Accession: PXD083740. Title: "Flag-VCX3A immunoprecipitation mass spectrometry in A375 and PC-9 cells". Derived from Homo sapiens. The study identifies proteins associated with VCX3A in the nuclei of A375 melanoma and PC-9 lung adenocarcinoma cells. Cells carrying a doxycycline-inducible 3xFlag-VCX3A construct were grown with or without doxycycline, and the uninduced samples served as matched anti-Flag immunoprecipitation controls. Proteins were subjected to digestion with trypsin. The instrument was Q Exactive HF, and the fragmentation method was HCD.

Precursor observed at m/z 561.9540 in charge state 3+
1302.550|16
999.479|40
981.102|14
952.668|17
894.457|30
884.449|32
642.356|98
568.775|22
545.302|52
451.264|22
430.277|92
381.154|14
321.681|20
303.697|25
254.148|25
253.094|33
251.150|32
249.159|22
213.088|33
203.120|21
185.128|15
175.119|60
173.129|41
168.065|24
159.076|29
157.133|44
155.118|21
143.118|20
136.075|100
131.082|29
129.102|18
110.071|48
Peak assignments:
| m/z | ion |
|---|---|
| 110.071 | Imm-H |
| 131.082 | a2 |
| 136.075 | Imm-Y |
| 157.133 | int(AL-CO) |
| 159.076 | b2 |
| 175.119 | y1 |
| 185.128 | int(AL) |
| 213.088 | int(PD) |
| 251.150 | int(LH) |
| 253.094 | int(HD) |
| 254.148 | b3-H2O |
| 321.681 | y6++ |
| 381.154 | int(HDQ) |
| 430.277 | y4 |
| 545.302 | y5 |
| 568.775 | y10++ |
| 642.356 | y6 |
| 884.449 | y8 |
| 999.479 | y9 |
Peptide call: ASIYLHDQNPDAALR (99%)
Molecular formula: C73H114N22O24
Error: +1.5 ppm
Matched intensity: 74%
Neutral mass: 1682.840 Da
Termini: one end was not made by the enzyme
Order taken from the database: A1-S2, I3-L5, Q8-N9, A12-L14